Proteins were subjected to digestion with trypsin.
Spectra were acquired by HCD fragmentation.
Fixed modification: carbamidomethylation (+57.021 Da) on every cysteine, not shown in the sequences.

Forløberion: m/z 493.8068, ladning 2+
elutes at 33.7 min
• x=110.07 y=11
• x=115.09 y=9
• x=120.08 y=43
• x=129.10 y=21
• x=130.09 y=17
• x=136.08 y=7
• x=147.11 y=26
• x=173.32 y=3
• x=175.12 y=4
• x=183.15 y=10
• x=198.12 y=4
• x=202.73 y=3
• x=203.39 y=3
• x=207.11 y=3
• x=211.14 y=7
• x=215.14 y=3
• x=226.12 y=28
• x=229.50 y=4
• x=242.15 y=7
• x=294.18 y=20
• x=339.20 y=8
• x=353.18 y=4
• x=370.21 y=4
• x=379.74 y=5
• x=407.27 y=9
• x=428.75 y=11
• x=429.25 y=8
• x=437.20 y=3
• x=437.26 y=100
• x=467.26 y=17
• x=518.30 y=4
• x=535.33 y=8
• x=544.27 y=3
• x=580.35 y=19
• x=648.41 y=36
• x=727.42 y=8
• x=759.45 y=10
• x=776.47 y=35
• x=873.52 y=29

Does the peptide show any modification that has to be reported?
No modifications to list.

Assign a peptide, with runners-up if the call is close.
IPQLQIFK
Probability: 99%

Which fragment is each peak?
  120.08 imm(F)
  129.10 y1-H2O
  130.09 y1-NH3
  147.11 y1
  183.15 a2
  198.12 int PQ-CO
  211.14 b2
  226.12 int PQ
  242.15 int QL
  294.18 y2
  339.20 b3
  370.21 int QLQ
  407.27 y3
  428.75 y7-NH3^2
  437.26 y7^2
  467.26 int PQLQ
  518.30 y4-NH3
  535.33 y4
  580.35 b5
  648.41 y5
  727.42 int PQLQIF
  759.45 y6-NH3
  776.47 y6
  873.52 y7

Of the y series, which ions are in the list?
y1, y2, y3, y4, y5, y6 and y7.